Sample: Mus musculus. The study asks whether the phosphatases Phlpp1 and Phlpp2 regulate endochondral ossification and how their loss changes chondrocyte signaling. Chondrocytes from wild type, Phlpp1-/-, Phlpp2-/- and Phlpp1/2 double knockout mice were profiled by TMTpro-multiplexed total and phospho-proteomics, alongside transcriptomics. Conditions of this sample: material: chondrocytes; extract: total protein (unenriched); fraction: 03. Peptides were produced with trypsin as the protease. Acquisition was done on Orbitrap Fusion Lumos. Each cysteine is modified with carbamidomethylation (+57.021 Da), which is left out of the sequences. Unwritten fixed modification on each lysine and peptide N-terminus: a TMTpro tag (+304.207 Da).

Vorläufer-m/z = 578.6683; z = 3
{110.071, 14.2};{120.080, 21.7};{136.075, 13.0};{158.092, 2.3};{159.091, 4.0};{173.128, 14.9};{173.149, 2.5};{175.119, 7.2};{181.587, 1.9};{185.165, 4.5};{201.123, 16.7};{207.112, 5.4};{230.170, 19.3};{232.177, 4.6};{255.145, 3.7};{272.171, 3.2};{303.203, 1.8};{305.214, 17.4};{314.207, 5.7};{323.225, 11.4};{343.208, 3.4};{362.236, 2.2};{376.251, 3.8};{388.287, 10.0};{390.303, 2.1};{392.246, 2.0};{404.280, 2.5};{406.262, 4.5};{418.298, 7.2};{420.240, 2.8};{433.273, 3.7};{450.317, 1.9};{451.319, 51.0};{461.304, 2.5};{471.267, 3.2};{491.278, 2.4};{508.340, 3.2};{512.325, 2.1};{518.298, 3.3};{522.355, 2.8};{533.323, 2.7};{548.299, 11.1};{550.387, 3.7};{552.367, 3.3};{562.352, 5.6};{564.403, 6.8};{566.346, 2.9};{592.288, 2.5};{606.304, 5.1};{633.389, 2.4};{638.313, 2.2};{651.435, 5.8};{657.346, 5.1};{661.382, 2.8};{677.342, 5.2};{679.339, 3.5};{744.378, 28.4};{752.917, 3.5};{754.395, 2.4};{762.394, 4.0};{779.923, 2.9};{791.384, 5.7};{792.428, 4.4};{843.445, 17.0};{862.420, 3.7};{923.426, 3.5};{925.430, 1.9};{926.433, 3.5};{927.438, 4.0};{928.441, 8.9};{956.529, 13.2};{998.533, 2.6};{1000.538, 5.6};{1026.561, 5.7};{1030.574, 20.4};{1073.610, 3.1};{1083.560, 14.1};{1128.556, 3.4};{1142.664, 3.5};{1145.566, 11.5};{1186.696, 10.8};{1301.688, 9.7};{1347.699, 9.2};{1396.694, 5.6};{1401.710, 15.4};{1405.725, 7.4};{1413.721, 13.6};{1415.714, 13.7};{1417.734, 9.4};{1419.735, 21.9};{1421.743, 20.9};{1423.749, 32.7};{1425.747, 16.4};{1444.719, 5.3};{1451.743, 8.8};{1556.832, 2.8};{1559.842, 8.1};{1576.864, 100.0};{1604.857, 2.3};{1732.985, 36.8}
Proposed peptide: QDLATLDVTK, carrying a sodium ion in place of a proton (+21.982 Da) at an undetermined site (prob. 40%); alternatively another sequence or form (prob. 60%)
Matched peaks: 451.32 y1; 552.37 y2; 651.44 y3; 1073.61 y7; 1186.70 y8; 433.27 b1; 548.30 b2; 661.38 b3; 1083.56 b7; 633.39 a3; 305.21 cleaved tag